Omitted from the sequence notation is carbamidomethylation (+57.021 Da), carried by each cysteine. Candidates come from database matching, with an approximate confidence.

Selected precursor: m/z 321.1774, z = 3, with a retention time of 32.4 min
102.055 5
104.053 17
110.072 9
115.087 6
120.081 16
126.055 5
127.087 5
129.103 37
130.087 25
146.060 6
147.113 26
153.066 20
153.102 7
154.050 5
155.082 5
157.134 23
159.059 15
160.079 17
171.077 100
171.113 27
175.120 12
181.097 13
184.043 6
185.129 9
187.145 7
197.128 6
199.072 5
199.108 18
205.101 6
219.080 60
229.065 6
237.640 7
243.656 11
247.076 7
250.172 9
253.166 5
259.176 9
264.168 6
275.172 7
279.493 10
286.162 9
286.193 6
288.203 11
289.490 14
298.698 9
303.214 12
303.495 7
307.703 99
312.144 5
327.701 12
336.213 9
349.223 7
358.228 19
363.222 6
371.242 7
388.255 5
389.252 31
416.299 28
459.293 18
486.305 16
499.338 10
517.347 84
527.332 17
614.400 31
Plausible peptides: {"DMTPTIRK": "99%"}
Modified residues: none; Explained intensity: 52%; Cleavages seen: 6 of 7; Precursor neutral mass: 960.510 Da
Ion assignments: immonium M at 104.053, y1-H2O at 129.103, y1-NH3 at 130.087, y1 at 147.113, int. TP-CO at 171.113, int. TP-H2O at 181.097, int. TP at 199.108, a2 at 219.080, b2-H2O at 229.065, b2 at 247.076, y4-H2O^2+ at 250.172, y4^2+ at 259.176, y5-H2O^2+ at 298.698, y2 at 303.214, y5^2+ at 307.703, y6-H2O^2+ at 349.223, y6^2+ at 358.228, int. TIR at 371.242, y3 at 416.299, y4-H2O at 499.338, y4 at 517.347, y5 at 614.400

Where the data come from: Origin (species): Homo sapiens. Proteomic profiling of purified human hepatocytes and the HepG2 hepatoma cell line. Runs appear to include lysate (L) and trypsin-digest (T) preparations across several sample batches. Conditions of this sample: method: Q Exactive, LC-MS/MS. Digest: trypsin. Fragmentation | HCD.